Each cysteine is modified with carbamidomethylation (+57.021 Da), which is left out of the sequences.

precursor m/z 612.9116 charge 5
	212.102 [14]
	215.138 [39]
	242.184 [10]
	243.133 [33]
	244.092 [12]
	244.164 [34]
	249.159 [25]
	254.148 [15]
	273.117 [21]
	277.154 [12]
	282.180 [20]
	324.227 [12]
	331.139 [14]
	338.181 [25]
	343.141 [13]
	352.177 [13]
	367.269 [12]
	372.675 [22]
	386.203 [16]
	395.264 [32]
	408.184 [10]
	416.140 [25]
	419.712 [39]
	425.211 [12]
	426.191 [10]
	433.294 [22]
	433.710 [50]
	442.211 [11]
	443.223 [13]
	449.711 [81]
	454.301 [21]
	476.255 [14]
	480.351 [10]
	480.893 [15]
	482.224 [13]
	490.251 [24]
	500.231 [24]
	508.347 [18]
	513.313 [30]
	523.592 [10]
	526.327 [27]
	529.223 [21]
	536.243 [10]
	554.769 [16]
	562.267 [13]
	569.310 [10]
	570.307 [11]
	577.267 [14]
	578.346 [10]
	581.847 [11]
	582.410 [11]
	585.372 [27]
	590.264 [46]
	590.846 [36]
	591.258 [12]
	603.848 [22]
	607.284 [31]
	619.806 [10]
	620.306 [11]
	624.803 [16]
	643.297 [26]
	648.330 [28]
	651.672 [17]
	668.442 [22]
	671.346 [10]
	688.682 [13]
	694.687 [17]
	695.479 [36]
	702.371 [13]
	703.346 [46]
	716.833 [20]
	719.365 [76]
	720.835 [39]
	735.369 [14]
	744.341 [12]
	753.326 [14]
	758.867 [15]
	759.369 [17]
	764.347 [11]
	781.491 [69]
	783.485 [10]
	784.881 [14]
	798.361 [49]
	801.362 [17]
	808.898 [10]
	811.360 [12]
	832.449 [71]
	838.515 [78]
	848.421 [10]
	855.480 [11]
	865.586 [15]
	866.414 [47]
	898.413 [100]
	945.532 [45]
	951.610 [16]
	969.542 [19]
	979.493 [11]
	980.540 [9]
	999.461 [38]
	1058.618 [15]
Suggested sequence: LSDHHIYLEGTLLKPNMVTPGHACTQK
ID confidence: firm, 99%
Other contenders: none in contention
Calculated mass: 3059.5321 Da | Bonds covered: 13 of 26 | Protein match: Fructose-bisphosphate aldolase A (ALDOA, P04075) | Residues: 217-243 | Observed mass: 3059.522 Da | Residues the ladder does not order: L1-H5, G10-L13, P15-V18, C24-K27
Labelled peaks: internal PNM at 343.141; b6++ at 352.177; y6++ at 372.675; b7++ at 433.710; internal PNMV at 442.211; y8++ at 449.711; y13+++ at 480.893; b8++ at 490.251; y9++ at 500.231; y14+++ at 523.592; y4+ at 536.243; b9++ at 554.769; a5+ at 562.267; b5+ at 590.264; y5+ at 607.284; b11-H2O++ at 624.803; y18+++ at 651.672; y19+++ at 694.687; b6+ at 703.346; y13++ at 720.835; y6+ at 744.341; y14++ at 784.881; y7+ at 801.362; b7+ at 866.414; y8+ at 898.413; b8+ at 979.493; y9+ at 999.461

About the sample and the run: The sample material stems from Homo sapiens. Experimental condition: material: glioblastoma cell line cells. Peptides were fragmented with HCD.